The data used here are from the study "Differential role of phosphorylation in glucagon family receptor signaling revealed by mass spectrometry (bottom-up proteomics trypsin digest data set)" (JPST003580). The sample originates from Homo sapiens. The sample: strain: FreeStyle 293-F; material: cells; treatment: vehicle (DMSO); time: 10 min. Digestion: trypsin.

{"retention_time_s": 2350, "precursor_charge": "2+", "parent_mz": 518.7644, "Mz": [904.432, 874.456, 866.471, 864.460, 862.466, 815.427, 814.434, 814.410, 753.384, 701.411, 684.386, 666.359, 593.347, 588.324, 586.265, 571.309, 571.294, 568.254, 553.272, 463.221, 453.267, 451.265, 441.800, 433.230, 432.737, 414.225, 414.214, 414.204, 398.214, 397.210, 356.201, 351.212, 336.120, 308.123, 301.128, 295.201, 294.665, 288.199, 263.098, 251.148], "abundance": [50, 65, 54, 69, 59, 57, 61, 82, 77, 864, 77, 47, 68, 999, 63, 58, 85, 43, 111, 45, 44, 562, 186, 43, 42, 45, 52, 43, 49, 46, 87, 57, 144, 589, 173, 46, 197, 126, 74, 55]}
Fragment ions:
* 288.199 = y2 +IR
* 451.265 = y3 +Y
* 588.324 = y4 +H
* 294.665 = y4 2+
* 701.411 = y5 +L
* 351.212 = y5 2+
* 864.460 = y6 +Y
* 432.737 = y6 2+
* 336.120 = b2 +[+57.0215]-DY
* 586.265 = b4 +LH
* 571.294 = y4-NH3
* 684.386 = y5-NH3
* 568.254 = b4-H2O
* 308.123 = a2
* 251.148 = int. LH
* 301.128 = int. HY
* 414.214 = int. YLH
Putative IDs:
  [+57.0215]-DYLHYIR (80%)
  D[+57.0215]YLHYIR (10%)
Positional isomers that this scan does not fully resolve.
Species: Homo sapiens
Measured neutral mass: 1035.514 Da